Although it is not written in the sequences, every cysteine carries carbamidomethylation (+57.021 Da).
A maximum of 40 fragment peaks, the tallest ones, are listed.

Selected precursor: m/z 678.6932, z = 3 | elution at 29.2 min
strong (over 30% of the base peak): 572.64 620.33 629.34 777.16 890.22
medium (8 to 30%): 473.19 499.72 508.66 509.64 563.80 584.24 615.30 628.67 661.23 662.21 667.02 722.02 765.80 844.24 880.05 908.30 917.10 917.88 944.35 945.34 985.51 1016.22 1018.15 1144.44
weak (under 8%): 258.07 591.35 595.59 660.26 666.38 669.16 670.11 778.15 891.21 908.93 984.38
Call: TVIRNPYTAQIDASDLEK
ID confidence: very high
Modified residues: none; Formula: C88H144N24O31; Monoisotopic mass: 2033.0429 Da; Precursor mass error: +7.3 ppm; Intensity explained: 78%; Backbone bonds with an ion: 12 of 17; Neutral mass: 2033.058 Da; Order taken from the database: T1-V2, I3-N5, P6-Y7, D15-L16
Fragment ions: 258.07 -> y2-H2O | 473.19 -> b8 2+ | 499.72 -> b9-H2O 2+ | 508.66 -> b9 2+ | 563.80 -> b10-H2O 2+ | 572.64 -> b10 2+ | 584.24 -> b5 | 595.59 -> y11 2+ | 620.33 -> b11-H2O 2+ | 629.34 -> b11 2+ | 662.21 -> y6 | 722.02 -> b13 2+ | 765.80 -> b14 2+ | 777.16 -> y7 | 778.15 -> y7 isotope | 844.24 -> b7 | 880.05 -> b16 2+ | 890.22 -> y8 | 891.21 -> y8 isotope | 908.30 -> y16-H2O 2+ | 917.10 -> y16 2+ | 944.35 -> b17 2+ | 1016.22 -> b9 | 1144.44 -> b10

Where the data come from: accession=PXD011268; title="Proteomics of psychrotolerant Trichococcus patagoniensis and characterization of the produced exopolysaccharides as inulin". The sample analysed here came from Trichococcus patagoniensis. Peptides were produced with trypsin as the protease. Mass spectrometer LTQ Orbitrap, fragmentation CID. Expect fragment mass errors of up to 0.5 m/z.